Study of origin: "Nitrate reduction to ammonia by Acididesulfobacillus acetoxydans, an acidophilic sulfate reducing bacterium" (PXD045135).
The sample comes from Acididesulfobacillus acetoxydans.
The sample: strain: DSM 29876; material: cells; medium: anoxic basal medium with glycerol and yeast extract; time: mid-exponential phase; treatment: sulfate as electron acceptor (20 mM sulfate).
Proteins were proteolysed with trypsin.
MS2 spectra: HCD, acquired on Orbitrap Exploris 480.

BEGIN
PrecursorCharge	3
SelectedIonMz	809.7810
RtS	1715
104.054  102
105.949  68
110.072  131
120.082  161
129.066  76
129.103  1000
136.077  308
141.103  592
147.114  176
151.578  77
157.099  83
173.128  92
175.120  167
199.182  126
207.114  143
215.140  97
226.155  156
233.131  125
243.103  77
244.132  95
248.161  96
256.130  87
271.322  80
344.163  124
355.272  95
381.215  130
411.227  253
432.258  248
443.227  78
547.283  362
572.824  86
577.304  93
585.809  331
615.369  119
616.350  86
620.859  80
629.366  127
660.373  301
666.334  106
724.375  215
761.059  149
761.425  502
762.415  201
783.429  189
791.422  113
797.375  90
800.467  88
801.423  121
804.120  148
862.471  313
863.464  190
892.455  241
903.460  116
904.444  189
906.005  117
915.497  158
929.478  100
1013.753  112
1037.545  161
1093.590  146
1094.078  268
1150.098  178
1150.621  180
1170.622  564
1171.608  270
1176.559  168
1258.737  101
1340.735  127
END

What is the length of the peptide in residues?
22 residues in total.

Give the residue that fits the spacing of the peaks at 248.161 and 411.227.
Observed 163.066, residue mass 163.063, matched to tyrosine (Y).

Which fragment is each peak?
{"147.114": "y1 +K", "248.161": "y2 +T", "411.227": "y3 +Y", "915.497": "y7", "1170.622": "y10 +PGT", "585.809": "y10^2", "783.429": "y14^2", "1093.590": "y20^2", "355.272": "b3 +KLL", "862.471": "b8", "572.824": "b11^2 +PKG", "629.366": "b12^2 +L", "129.103": "y1-H2O", "620.859": "b12-NH3^2", "256.130": "int(PGT)", "136.077": "Imm-Y"}

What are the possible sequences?
KLLSEAGYPKGLPGTYDLIYTK
Posterior probability: 99%
Alternative assignments: nothing close

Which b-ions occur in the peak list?
b3, b8, b11 and b12.

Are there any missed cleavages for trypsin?
The enzyme failed to cut after K1 and K10, giving a count of 2.